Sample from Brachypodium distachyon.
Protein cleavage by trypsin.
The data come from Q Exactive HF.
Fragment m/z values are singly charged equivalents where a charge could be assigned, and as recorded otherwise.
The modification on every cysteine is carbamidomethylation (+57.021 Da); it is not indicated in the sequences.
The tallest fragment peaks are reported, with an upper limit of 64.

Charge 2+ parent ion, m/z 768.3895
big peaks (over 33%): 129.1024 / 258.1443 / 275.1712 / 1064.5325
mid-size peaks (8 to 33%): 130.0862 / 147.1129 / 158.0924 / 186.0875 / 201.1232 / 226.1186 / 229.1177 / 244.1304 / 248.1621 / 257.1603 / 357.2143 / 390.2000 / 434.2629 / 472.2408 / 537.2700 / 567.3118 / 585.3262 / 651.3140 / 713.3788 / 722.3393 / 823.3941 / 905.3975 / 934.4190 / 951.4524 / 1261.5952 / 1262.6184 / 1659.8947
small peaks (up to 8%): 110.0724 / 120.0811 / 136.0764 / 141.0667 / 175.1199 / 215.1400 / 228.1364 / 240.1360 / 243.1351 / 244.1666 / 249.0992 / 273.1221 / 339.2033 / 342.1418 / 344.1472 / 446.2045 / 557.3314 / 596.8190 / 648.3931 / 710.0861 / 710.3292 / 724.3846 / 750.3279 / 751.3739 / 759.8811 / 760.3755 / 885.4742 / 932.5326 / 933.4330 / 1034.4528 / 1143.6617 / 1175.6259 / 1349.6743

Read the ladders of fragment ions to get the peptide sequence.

The precursor has m/z 768.3895 and charge 2+, which gives a neutral mass of 1534.764 Da.

The y series is read from the C-terminus and starts from water plus a proton (19.018):
y1 147.1129: +128.0951 = K
y2 275.1712: +128.0583 = Q
y3 390.2000: +115.0288 = D
y4 537.2700: +147.0700 = F
y5 651.3140: +114.0440 = N
y6 722.3393: +71.0253 = A
y7 823.3941: +101.0548 = T
y8 951.4524: +128.0583 = Q
y9 1064.5325: +113.0801 = L/I
How far from the last y ion to MH+? 471.24 = a gap, not read here

We read the b series from the N-terminus, starting from a proton (1.007):
b2 229.1177: +228.1104 = perhaps D + L/I, or E + V, or M + P (order unknown)
b3 344.1472: +115.0295 = D
b4 472.2408: +128.0936 = K
b5 585.3262: +113.0854 = L/I
b6 713.3788: +128.0526 = Q
b8 885.4742: +172.0954 = perhaps A + T (order unknown)
b ion 1261.5952: +376.1210 = a gap, not read here
Spacing between the final b ion and MH+ minus water: 256.17 = perhaps K + Q (order unknown)

What the steps support is [228.1104 Da]DKLQTANFDQK; they leave the rest open. L is written for L/I.

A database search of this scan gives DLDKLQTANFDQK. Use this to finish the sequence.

- DL: calculated 228.111, observed 228.1104
Whole peptide: calculated 1534.763 Da, measured 1534.764.

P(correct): 0.99
Peak annotations:
mz,ion
120.0811,immonium F
129.1024,y1-H2O
130.0862,y1-NH3
147.1129,y1
158.0924,internal AN-CO
186.0875,internal AN
201.1232,a2
229.1177,b2
244.1304,internal DK
257.1603,y2-H2O
258.1443,y2-NH3
275.1712,y2
344.1472,b3
357.2143,internal LDK
390.2000,y3
472.2408,b4
537.2700,y4
557.3314,a5
567.3118,b5-H2O
585.3262,b5
596.8190,y10^2
651.3140,y5
713.3788,b6
722.3393,y6
759.8811,precursor-NH3^2
823.3941,y7
885.4742,b8
933.4330,y8-H2O
934.4190,y8-NH3
951.4524,y8
1064.5325,y9
1175.6259,y10-NH3
1261.5952,b11